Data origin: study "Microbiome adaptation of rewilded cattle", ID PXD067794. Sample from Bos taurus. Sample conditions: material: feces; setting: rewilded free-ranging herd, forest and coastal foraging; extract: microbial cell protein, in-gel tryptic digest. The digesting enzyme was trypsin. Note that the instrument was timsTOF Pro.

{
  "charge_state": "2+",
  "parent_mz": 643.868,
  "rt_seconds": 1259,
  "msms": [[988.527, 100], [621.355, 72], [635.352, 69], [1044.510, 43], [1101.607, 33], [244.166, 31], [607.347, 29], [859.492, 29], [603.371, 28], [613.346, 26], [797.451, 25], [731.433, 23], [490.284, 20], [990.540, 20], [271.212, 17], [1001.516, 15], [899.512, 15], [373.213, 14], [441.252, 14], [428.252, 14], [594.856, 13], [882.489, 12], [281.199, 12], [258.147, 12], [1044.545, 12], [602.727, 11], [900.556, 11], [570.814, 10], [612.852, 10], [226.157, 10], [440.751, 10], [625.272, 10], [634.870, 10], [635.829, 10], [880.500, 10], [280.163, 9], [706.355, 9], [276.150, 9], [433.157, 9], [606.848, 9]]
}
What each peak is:
276.150: y(2)+
490.284: y(4)+
603.371: y(5)+
731.433: y(6)+
859.492: y(7)+
988.527: y(8)+
1101.607: y(9)+
428.252: b(3)+
797.451: b(6)+
570.814: b(9)++
258.147: y(2)-H2O+
281.199: b(2)-H2O+
880.500: b(7)-H2O+
440.751: b(7)-H2O++
271.212: a(2)+
634.870: precursor-H2O++
635.352: precursor-NH3++
Assignment: [Carbamidomethyl]-KIEQQLTLEK
Confidence: 85%
Other possibilities: K[Carbamidomethyl]IEQQLTLEK, probability 5%
Same sequence; the site is what is uncertain.
Modifications: carbamidomethylation on the N-terminus
Monoisotopic mass: 1285.7242 Da
Protein match: Leukocyte elastase inhibitor (SERPINB1, Q1JPB0)
Organism: Bos taurus
Observed mass: 1285.721 Da
Order not shown by the fragments: T7-L8